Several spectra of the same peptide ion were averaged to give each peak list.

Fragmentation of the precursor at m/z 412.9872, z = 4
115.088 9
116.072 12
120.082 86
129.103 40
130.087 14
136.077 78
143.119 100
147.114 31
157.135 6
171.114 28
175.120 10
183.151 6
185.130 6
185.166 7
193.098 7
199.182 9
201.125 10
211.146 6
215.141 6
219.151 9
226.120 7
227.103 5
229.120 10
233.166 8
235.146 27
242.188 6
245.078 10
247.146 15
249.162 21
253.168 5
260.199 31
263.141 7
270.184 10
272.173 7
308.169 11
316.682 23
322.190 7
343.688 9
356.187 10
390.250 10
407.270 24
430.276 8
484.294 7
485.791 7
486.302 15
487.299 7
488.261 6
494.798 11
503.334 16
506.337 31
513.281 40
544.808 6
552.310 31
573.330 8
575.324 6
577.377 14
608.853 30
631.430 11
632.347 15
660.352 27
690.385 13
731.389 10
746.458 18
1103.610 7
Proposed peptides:
  GIVYIDEIDKISRK, 99%
PTMs: none
Molecular formula: C74H125N19O23
Theoretical neutral mass: 1647.9196 Da
Intensity explained: 50%
Order not fixed by the main ion series: G1-I2, S12-R13
Annotation: y1 147.114, y3 390.250, y4 503.334, y5 631.430, y5+++ 211.146, y6 746.458, y7++ 430.276, y8++ 494.798, y9 1103.610, y9++ 552.310, y10++ 608.853, y11++ 690.385, b2 171.114, b3 270.184, y1-H2O 129.103, y1-NH3 130.087, y8-H2O++ 485.791, a2 143.119, a3 242.188, int IS 201.125, int ID 229.120, int VY-CO 235.146, int DE 245.078, int VY 263.141, immonium Y 136.077

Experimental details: Sample species: Escherichia coli. The peptide ions were fragmented by HCD.